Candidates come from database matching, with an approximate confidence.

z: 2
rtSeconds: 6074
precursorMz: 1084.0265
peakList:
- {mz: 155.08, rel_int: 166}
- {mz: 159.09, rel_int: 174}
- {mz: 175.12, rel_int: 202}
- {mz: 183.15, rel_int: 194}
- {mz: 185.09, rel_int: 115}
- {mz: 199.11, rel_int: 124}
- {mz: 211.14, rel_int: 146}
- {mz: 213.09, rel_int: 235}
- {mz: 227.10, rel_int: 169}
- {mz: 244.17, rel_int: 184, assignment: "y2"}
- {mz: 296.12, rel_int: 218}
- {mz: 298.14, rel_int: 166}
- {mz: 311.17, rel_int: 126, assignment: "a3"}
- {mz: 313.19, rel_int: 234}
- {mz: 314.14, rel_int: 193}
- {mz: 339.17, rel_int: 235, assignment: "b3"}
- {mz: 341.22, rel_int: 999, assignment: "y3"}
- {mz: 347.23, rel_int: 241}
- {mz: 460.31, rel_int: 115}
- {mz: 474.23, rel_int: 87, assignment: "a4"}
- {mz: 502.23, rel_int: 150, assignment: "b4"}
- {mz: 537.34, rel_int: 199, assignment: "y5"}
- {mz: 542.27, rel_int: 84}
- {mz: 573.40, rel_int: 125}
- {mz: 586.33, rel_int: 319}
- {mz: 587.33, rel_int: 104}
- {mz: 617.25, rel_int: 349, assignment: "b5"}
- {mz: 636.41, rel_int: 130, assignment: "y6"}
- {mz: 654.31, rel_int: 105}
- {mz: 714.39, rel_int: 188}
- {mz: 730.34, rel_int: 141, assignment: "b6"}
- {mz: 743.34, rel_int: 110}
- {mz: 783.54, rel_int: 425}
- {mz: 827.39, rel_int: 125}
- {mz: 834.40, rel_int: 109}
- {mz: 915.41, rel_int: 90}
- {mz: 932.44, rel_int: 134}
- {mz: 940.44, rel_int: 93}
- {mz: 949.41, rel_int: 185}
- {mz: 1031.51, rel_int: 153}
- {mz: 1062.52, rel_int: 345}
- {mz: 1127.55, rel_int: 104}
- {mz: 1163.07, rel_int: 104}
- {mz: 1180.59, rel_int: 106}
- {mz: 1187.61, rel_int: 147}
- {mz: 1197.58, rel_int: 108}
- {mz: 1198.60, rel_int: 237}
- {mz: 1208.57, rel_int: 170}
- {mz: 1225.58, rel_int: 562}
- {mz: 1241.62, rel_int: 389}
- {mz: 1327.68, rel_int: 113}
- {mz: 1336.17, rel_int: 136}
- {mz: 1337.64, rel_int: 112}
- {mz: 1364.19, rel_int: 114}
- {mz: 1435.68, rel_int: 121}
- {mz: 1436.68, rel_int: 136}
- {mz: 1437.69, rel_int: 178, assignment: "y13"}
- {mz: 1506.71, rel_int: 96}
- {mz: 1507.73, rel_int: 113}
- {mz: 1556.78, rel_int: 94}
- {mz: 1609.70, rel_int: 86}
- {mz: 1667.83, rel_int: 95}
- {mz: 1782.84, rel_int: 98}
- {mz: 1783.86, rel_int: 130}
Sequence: (-17.03)-QNLYDLDEDDDIVVPVPPK, probability 90%
PTMs: cyclisation to pyroglutamate on the N-terminus
Calculated monoisotopic mass: 2166.0368 Da
Share of listed intensity explained: 24%
Bond coverage: 8 of 18
Organism: Mus musculus
Precursor neutral mass: 2166.038 Da
Residues whose order the peaks leave open: Q1-L3, D7-V13, P15-V16, P18-K19

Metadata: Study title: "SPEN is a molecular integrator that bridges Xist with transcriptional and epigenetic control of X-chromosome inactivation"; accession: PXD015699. Material from Mus musculus was analysed. The sample: material: nuclear extract; extract: GFP-trap immunoprecipitate. The proteins had been digested by trypsin. Note that the data were acquired on Q Exactive HF-X with HCD fragmentation.